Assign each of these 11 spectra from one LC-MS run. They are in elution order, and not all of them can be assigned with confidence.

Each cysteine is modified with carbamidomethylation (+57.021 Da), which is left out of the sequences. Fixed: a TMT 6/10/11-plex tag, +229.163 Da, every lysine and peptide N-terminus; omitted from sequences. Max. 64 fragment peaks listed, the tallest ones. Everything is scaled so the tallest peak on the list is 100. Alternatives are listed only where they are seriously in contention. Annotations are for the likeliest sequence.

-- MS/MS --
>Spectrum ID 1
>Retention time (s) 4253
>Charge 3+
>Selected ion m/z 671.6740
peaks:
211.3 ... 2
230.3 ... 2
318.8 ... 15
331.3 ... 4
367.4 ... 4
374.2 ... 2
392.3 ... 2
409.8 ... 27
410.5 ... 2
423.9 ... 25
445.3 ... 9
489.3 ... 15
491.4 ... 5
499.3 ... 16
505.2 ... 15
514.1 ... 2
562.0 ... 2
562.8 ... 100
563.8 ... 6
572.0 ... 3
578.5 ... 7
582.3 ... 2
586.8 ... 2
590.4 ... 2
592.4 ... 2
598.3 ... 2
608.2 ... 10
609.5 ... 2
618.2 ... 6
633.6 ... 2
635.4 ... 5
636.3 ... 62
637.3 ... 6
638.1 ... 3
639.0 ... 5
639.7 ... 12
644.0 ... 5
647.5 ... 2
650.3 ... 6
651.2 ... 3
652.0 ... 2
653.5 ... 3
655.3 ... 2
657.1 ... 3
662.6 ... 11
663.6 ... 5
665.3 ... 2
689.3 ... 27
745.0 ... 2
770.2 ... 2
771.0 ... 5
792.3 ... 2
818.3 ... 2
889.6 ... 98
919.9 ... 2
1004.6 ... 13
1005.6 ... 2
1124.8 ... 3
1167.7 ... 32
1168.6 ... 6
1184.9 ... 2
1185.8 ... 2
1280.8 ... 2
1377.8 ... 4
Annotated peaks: 889.6 is y7, 445.3 is y7++, 1004.6 is y8 +D, 1167.7 is y9 +Y, 1280.8 is y10 +I, 1377.8 is y11 +P, 689.3 is y11++, 331.3 is b1 +T, 499.3 is b3 +PA, 636.3 is b4 +H, 318.8 is b4++, 367.4 is b5++ +P, 423.9 is b6++ +I, 505.2 is b7++ +Y, 1124.8 is b8 +D, 562.8 is b8++, 637.3 is b4 M+1, 1005.6 is y8 M+1, 1168.6 is y9 M+1
Rank 1: TPAHPIYDPETNCIR - 99%
Mods: only the fixed ones
Formula: C85[13C]4H138N23[15N]O27S
Monoisotopic mass: 2011.9989 Da
Cleavages seen: 7 of 14
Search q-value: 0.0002
Organism: Paratrimastix pyriformis

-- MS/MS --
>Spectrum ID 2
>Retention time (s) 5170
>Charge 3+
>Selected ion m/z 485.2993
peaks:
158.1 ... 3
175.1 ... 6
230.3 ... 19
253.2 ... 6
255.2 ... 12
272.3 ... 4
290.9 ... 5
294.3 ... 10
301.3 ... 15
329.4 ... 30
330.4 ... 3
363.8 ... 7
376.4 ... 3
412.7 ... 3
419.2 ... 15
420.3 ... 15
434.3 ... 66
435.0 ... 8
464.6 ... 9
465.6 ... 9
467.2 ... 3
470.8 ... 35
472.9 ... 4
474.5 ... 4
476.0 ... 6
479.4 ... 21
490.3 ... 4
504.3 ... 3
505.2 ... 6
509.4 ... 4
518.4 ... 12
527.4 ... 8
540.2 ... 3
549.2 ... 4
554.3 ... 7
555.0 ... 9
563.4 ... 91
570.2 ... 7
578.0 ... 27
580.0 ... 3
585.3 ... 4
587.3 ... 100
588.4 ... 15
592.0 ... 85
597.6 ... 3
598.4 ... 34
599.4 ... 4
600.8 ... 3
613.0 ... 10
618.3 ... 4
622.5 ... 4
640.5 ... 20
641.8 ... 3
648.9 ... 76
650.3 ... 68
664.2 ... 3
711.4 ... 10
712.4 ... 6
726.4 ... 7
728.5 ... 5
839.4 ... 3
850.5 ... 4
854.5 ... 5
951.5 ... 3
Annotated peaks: 175.1 is y1 +R, 272.3 is y2 +P, 419.2 is y3 +F, 490.3 is y4 +A, 587.3 is y5 +P, 294.3 is y5++, 464.6 is y8++ +ALR, 563.4 is y10++ +PT, 329.4 is b1 +V, 527.4 is b3 +PT, 598.4 is b4 +A, 711.4 is b5 +L, 434.3 is b6++ +R, 518.4 is b8++ +PA, 592.0 is b9++ +F, 640.5 is b10++ +P, 158.1 is y1-NH3, 726.4 is y6-NH3, 301.3 is a1, 255.2 is y2-NH3 or b3-H2O++, 479.4 is prec-H2O+++, 588.4 is y5 M+1, 599.4 is b4 M+1, 712.4 is b5 M+1
Rank 1: VPTALRPAFPR - 99%
Mods: only the fixed ones
Formula: C65[13C]4H113N18[15N]O15
Monoisotopic mass: 1452.8768 Da
Cleavages seen: 9 of 10
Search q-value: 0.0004
Organism: Paratrimastix pyriformis

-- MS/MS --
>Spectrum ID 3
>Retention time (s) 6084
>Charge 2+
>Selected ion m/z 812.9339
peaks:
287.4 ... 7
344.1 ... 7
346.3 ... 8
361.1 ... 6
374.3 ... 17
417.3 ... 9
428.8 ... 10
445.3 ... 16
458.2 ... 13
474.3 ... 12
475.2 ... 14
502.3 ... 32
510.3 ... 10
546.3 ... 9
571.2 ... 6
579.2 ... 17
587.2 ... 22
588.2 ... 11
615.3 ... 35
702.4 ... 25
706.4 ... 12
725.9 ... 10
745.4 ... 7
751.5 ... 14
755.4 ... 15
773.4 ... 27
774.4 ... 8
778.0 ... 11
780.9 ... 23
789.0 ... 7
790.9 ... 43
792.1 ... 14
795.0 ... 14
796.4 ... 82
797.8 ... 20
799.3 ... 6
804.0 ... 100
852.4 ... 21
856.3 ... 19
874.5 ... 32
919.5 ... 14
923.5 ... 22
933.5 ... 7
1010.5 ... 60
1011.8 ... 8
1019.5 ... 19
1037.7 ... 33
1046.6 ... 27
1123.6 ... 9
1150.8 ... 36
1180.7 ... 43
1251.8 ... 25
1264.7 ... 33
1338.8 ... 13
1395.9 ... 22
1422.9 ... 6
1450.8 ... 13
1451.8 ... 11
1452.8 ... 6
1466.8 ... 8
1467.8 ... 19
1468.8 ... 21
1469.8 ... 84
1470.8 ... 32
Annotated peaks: 361.1 is y2 +WR, 475.2 is y3 +N, 751.5 is y5 +YI, 852.4 is y6 +T, 923.5 is y7 +A, 1010.5 is y8 +S, 1123.6 is y9 +L, 1180.7 is y10 +G, 1251.8 is y11 +A, 1338.8 is y12 +S, 287.4 is b1 +G, 374.3 is b2 +S, 445.3 is b3 +A, 502.3 is b4 +G, 615.3 is b5 +L, 702.4 is b6 +S, 773.4 is b7 +A, 874.5 is b8 +T, 1037.7 is b9 +Y, 1150.8 is b10 +I, 1264.7 is b11 +N, 1450.8 is b12 +W, 344.1 is y2-NH3, 458.2 is y3-NH3, 571.2 is y4-NH3, 755.4 is b7-H2O, 1019.5 is b9-H2O, 346.3 is a2, 417.3 is a3, 474.3 is a4, 745.4 is a7, 1422.9 is a12, 804.0 is prec-H2O++, 774.4 is b7 M+1, 1451.8 is b12 M+1
Rank 1: GSAGLSATYINWR - 99%
Mods: only the fixed ones
Formula: C70[13C]4H114N19[15N]O21
Monoisotopic mass: 1623.8572 Da
Cleavages seen: 12 of 12
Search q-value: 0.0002
Organism: Paratrimastix pyriformis

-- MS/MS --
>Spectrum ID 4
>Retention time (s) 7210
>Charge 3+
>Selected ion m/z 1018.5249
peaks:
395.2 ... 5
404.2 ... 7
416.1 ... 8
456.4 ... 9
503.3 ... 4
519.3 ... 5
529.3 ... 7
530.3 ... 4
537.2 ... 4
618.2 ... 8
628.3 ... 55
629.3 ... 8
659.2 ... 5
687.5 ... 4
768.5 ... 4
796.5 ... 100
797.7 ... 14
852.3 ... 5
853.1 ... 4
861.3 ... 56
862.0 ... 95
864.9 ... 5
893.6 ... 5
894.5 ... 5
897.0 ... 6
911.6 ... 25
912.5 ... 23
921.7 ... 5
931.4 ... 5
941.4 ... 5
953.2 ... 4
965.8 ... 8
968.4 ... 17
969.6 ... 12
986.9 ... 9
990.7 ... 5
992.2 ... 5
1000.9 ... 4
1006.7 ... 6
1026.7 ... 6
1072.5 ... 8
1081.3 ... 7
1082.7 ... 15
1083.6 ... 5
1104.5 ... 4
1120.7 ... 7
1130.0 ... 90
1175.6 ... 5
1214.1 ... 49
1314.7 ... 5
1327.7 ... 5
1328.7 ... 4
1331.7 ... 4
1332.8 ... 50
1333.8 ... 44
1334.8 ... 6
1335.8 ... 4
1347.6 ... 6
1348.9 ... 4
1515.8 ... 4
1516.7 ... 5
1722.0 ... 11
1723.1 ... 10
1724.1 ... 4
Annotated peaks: 404.2 is y4, 503.3 is y5 +V, 618.2 is y6 +D, 911.6 is y9 +PPV, 456.4 is y9++, 968.4 is y10 +G, 1082.7 is y12 +GG, 1327.7 is y15 +GGM, 1722.0 is y19, 861.3 is y19++, 897.0 is y20++ +A, 1081.3 is y24++, 1130.0 is y25++ +P, 416.1 is b2 +AD, 529.3 is b3 +L, 628.3 is b4 +V, 796.5 is b6 +PA, 990.7 is b8 +PP, 1332.8 is b12, 986.9 is b19++, 1314.7 is b12-H2O, 768.5 is a6, 629.3 is b4 M+1, 797.7 is b6 M+1, 1083.6 is y12 M+1, 1328.7 is y15 M+1, 1333.8 is b12 M+1, 1723.1 is y19 M+1
Rank 1: ADLVPAPPPSSAPPAEGGMGGGPPVDVTAGR - 99%
Mods: only the fixed ones
Formula: C130[13C]4H214N35[15N]O43S
Monoisotopic mass: 3052.5491 Da
Cleavages seen: 15 of 30
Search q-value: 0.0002
Organism: Paratrimastix pyriformis

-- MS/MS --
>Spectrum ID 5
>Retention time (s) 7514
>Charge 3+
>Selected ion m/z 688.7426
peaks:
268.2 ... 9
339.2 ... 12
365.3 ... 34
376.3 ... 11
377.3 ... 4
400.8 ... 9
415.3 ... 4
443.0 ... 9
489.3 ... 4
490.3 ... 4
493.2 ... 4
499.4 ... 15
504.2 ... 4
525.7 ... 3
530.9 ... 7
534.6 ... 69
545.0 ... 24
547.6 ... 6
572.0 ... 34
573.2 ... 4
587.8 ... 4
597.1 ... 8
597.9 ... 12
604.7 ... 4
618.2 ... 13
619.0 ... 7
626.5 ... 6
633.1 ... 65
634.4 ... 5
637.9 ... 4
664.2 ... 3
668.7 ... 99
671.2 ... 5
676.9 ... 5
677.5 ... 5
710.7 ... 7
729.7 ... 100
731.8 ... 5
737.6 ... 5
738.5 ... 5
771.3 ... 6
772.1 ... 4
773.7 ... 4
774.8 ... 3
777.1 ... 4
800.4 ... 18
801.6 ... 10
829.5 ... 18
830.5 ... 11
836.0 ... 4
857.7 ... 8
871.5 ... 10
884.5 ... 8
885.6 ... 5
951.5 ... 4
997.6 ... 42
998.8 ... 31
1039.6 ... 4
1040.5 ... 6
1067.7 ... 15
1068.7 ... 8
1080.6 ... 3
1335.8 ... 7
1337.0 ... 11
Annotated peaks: 376.3 is y1 +K, 504.2 is y2 +Q, 729.7 is y4 +PQ, 365.3 is y4++, 800.4 is y5 +A, 400.8 is y5++, 871.5 is y6 +A, 1067.7 is y8 +PV, 534.6 is y8++, 771.3 is b5, 884.5 is b6 +L, 443.0 is b6++, 997.6 is b7 +L, 499.4 is b7++, 633.1 is b10++ +PVA, 1335.8 is b11 +A, 668.7 is b11++, 490.3 is b7-H2O++, 836.0 is b14-H2O++, 377.3 is y1 M+1, 801.6 is y5 M+1, 885.6 is b6 M+1, 1068.7 is y8 M+1
Rank 1: ELPSDLLPVAAPQQK - 99%
Mods: only the fixed ones
Formula: C88[13C]8H160N20[15N]2O27
Monoisotopic mass: 2063.2032 Da
Cleavages seen: 8 of 14
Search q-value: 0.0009
Organism: Paratrimastix pyriformis

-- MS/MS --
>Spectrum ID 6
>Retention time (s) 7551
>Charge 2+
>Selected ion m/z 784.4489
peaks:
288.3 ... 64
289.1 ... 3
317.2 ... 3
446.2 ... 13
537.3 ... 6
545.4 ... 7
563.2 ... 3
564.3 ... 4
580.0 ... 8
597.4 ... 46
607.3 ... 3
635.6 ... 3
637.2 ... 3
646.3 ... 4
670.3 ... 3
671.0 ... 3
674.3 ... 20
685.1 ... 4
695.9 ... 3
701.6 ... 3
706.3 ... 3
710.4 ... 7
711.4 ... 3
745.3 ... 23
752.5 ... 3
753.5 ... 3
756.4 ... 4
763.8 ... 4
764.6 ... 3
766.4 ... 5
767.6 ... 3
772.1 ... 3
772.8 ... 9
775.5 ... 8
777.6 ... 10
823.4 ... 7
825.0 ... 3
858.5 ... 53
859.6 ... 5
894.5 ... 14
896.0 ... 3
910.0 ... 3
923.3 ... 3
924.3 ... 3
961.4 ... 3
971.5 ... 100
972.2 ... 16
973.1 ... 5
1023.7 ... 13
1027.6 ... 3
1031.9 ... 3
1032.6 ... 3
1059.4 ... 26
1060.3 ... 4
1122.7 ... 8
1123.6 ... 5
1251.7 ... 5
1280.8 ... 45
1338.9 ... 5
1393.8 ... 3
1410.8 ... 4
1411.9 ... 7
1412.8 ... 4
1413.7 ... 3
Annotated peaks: 288.3 is y2 +LR, 597.4 is y5 +PPD, 710.4 is y6 +L, 823.4 is y7 +L, 894.5 is y8 +A, 1023.7 is y9 +E, 1122.7 is y10 +V, 1251.7 is y11 +E, 317.2 is b1 +S, 446.2 is b2 +E, 545.4 is b3 +V, 674.3 is b4 +E, 745.3 is b5 +A, 858.5 is b6 +L, 971.5 is b7 +L, 1280.8 is b10 +PPD, 1393.8 is b11 +L, 646.3 is a4, 775.5 is prec-H2O++, 711.4 is y6 M+1, 859.6 is b6 M+1, 1123.6 is y10 M+1
Rank 1: SEVEALLPPDLR - 99%
Mods: only the fixed ones
Formula: C67[13C]4H119N16[15N]O22
Monoisotopic mass: 1566.8820 Da
Cleavages seen: 9 of 11
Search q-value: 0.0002
Organism: Paratrimastix pyriformis

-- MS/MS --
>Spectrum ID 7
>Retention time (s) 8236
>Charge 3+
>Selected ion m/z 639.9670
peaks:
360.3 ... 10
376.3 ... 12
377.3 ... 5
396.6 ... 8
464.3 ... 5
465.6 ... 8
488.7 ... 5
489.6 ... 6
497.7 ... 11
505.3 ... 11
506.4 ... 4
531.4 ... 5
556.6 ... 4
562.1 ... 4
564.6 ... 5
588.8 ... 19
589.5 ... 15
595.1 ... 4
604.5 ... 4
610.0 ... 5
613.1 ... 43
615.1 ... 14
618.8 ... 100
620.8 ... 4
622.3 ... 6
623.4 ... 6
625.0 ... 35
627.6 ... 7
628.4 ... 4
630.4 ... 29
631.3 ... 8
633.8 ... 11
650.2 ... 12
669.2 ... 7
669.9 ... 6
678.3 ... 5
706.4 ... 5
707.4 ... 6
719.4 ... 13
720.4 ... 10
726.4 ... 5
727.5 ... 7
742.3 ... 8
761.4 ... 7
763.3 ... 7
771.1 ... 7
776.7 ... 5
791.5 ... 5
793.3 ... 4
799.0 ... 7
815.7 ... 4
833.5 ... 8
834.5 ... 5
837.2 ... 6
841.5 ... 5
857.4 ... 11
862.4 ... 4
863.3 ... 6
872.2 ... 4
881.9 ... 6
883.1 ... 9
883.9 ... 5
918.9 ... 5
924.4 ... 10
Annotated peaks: 464.3 is y4, 742.3 is y6 +M(ox)M, 857.4 is y7 +D, 497.7 is y8++ +H, 630.4 is b4, 761.4 is b5 +M, 924.4 is b6 +Y, 588.8 is b8++ +HD, 376.3 is y3-NH3, 631.3 is b4 M+1
Rank 1: TALDMYHDM(ox)MAAFR - 65%; or TALDMYHDMM(ox)AAFR - 30%
Organism: Paratrimastix pyriformis

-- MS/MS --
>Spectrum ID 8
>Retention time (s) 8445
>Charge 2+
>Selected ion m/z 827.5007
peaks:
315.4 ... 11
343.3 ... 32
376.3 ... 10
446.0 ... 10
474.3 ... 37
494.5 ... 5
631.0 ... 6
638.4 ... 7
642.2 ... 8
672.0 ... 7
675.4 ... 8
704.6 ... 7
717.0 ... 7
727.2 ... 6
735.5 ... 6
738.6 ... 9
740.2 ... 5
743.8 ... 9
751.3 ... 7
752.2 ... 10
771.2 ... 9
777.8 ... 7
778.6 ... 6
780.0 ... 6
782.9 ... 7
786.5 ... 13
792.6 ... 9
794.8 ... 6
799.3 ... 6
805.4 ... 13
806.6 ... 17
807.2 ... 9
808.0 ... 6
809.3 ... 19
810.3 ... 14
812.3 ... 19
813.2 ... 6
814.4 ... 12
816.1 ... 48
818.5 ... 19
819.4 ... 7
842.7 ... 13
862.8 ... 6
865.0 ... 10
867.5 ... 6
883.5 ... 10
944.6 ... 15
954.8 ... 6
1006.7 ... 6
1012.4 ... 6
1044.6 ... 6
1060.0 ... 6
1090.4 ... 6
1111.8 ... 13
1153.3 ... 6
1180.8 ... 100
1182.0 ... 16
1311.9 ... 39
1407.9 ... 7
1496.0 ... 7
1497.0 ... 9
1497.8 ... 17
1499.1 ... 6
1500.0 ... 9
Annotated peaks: 642.2 is y6, 812.3 is y8 +GL, 883.5 is y9 +A, 1180.8 is y12 +PTV, 1311.9 is y13 +M, 343.3 is b1 +L, 474.3 is b2 +M, 842.7 is b6, 1111.8 is b9 +GLV, 738.6 is y7-NH3, 315.4 is a1, 814.4 is a6, 818.5 is prec-H2O++, 813.2 is y8 M+1
Rank 1: LMPTVAGLVTGPLR - 99%
Mods: only the fixed ones
Formula: C72[13C]4H133N18[15N]O19S
Monoisotopic mass: 1652.9850 Da
Cleavages seen: 6 of 13
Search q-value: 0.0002
Organism: Paratrimastix pyriformis

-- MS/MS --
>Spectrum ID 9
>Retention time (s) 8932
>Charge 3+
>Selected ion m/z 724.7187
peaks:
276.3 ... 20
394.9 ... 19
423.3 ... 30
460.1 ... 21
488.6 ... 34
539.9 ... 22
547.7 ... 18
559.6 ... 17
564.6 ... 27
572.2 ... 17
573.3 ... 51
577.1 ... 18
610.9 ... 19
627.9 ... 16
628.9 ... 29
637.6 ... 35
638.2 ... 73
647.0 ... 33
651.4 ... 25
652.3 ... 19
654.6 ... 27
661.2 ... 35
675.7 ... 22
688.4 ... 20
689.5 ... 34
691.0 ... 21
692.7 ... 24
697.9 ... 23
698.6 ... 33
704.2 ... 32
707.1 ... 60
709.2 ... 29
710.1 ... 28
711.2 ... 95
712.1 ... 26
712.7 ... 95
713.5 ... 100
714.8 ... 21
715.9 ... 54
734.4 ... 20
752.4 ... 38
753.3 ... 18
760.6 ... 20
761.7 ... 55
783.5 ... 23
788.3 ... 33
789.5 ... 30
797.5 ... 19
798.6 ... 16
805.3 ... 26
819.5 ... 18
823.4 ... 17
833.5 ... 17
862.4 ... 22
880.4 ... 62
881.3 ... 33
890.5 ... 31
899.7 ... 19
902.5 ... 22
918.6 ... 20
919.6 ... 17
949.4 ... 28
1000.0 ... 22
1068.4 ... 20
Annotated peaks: 276.3 is y2 +TR, 423.3 is y3 +F, 651.4 is y5 +DL, 752.4 is y6 +T, 823.4 is y7 +A, 880.4 is y8 +G, 627.9 is y12++, 734.4 is b4, 918.6 is b6 +AL, 647.0 is b10++, 711.2 is b12++ +GA, 761.7 is b13++ +T, 949.4 is b16++ +DLF, 1000.0 is b17++ +T, 862.4 is y8-H2O, 573.3 is b9-H2O++, 805.3 is b5 or y7-H2O, 753.3 is y6 M+1, 881.3 is y8 M+1
Rank 1: DLYLALGSTEGATDLFTR - 99%
Mods: only the fixed ones
Formula: C94[13C]4H155N22[15N]O32
Monoisotopic mass: 2171.1313 Da
Cleavages seen: 9 of 17
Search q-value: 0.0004
Organism: Paratrimastix pyriformis

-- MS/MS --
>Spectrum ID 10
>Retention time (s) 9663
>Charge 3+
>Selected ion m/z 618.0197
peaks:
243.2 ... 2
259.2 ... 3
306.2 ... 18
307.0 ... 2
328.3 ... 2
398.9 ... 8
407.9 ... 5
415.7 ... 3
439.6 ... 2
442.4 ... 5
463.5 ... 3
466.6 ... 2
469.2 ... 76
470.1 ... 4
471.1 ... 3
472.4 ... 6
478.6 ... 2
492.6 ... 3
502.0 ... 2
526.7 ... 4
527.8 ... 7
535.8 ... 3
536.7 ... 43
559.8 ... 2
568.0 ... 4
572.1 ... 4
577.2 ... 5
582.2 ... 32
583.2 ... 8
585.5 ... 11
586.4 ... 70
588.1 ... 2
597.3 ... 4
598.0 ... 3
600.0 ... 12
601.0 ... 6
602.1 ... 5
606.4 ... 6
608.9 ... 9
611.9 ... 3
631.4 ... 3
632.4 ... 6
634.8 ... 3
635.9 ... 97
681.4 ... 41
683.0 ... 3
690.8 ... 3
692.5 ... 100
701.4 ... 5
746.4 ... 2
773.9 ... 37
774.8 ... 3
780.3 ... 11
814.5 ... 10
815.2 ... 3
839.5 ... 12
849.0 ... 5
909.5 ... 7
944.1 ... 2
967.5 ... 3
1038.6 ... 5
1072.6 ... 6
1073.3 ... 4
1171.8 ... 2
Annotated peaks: 306.2 is y2 +MR, 469.2 is y3 +Y, 582.2 is y4 +L, 681.4 is y5 +V, 780.3 is y6 +V, 909.5 is y7 +E, 1038.6 is y8 +E, 442.4 is b2 +LV, 701.4 is b5 +TGT, 814.5 is b6 +L, 472.4 is b7++ +E, 1072.6 is b8 +E, 536.7 is b8++, 1171.8 is b9 +V, 586.4 is b9++, 635.9 is b10++ +V, 692.5 is b11++ +L, 773.9 is b12++ +Y, 839.5 is b13++ +M, 470.1 is y3 M+1, 583.2 is y4 M+1
Rank 1: LVTGTLEEVVLYMR - 99%
Mods: only the fixed ones
Formula: C81[13C]4H143N18[15N]O24S
Monoisotopic mass: 1851.0379 Da
Cleavages seen: 10 of 13
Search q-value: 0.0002
Organism: Paratrimastix pyriformis

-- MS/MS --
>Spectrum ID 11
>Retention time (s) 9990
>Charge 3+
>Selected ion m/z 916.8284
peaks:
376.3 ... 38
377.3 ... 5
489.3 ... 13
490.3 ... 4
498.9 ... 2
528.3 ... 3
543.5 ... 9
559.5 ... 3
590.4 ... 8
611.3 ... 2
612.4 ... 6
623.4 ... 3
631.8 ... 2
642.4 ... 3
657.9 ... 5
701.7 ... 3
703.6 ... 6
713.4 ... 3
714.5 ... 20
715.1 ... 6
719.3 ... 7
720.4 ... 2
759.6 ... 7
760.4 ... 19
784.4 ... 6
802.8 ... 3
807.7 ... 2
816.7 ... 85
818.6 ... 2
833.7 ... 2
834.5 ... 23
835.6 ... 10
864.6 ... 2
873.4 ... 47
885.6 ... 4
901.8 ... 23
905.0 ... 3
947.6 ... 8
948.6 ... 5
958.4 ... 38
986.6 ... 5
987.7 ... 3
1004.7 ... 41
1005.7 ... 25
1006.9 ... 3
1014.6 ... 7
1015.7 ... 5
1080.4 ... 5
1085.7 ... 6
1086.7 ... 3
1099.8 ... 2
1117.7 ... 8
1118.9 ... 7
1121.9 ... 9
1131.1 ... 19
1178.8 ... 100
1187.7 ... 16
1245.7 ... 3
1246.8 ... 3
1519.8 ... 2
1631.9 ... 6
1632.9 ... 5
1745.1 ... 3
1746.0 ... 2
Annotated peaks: 376.3 is y1 +K, 489.3 is y2 +I, 590.4 is y3 +T, 719.3 is y4 +E, 834.5 is y5 +D, 947.6 is y6 +I, 1004.7 is y7 +G, 1117.7 is y8 +L, 559.5 is y8++, 528.3 is b3 +NAL, 642.4 is b4 +N, 713.4 is b5 +A, 784.4 is b6 +A, 885.6 is b7 +T, 1014.6 is b8 +E, 1085.7 is b9 +A, 543.5 is b9++, 1245.7 is b10 +C, 623.4 is b10++, 703.6 is b11++ +C, 1631.9 is b13 +LI, 816.7 is b13++, 873.4 is b14++ +L, 901.8 is b15++ +G, 958.4 is b16++ +I, 1121.9 is b19-H2O++ or b19-NH3++, 377.3 is y1 M+1, 490.3 is y2 M+1, 720.4 is y4 M+1, 835.6 is y5 M+1, 948.6 is y6 M+1, 1005.7 is y7 M+1, 1086.7 is b9 M+1, 1246.8 is b10 M+1, 1632.9 is b13 M+1
Rank 1: NALNAATEACCLILGIDETIK - 99%
Mods: only the fixed ones
Formula: C112[13C]8H204N28[15N]2O38S2
Monoisotopic mass: 2747.4603 Da
Cleavages seen: 17 of 20
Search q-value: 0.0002
Organism: Paratrimastix pyriformis

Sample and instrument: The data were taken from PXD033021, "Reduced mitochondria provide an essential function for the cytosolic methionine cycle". The sample derives from Paratrimastix pyriformis. Conditions of this sample: material: cells; tmt channels: differential centrifugation subcellular fractions (LOPIT). Digestion of the proteins employed trypsin. For these measurements the instrument was Orbitrap Fusion and fragmentation was done by CID. Fragment tolerance: 0.5 m/z.